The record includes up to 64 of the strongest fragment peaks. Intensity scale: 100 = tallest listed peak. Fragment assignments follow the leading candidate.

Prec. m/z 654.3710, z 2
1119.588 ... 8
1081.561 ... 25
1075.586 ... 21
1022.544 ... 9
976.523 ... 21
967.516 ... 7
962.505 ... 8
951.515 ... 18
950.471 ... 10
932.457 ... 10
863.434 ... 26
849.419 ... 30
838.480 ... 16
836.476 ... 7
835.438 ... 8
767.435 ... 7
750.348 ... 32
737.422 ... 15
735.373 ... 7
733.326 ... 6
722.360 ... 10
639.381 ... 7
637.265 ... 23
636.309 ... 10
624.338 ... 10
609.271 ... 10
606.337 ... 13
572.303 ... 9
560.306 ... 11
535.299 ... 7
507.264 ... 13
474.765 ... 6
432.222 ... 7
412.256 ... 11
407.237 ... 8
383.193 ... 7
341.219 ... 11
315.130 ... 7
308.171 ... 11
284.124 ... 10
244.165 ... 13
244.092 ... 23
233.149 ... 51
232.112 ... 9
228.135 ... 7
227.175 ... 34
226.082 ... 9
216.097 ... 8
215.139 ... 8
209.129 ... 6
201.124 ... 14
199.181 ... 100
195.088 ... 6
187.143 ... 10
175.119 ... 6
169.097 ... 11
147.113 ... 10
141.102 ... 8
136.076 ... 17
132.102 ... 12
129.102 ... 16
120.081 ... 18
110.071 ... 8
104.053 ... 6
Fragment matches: 132.102 y1, 233.149 y2, 639.381 y6, 767.435 y7, 838.480 y8, 967.516 y9, 1081.561 y10, 227.175 b2, 341.219 b3, 863.434 b8, 432.222 b8^2, 976.523 b9, 1075.586 b10, 215.139 y2-H2O, 199.181 a2, 835.438 a8, 308.171 internal-GHI, 315.130 internal-NEA, 407.237 internal-GHIV, 110.071 imm(H)
What it could be:
- LLNEAQGHIVTL (0.99)
PTMs: none | Molecular formula: C58H98N16O18 | Precursor mass error: +2.3 ppm | Explained intensity: 44% | Bonds covered: 9 of 11 | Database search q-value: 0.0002 | Species: Sordaria macrospora | Measured neutral mass: 1306.727 Da | Peptide ends: one end was not made by the enzyme | Order not shown by the fragments: G7-H8

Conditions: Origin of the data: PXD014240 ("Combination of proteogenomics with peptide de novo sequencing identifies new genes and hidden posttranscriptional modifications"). organism=Sordaria macrospora. Sample details: strain: R19027 (wild type); genotype: wild type; genome: PRJNA391581; material: mycelium; time: 7 days; medium: BMM liquid medium; method: trypsin digestion, pH 8. Digestion protease: trypsin.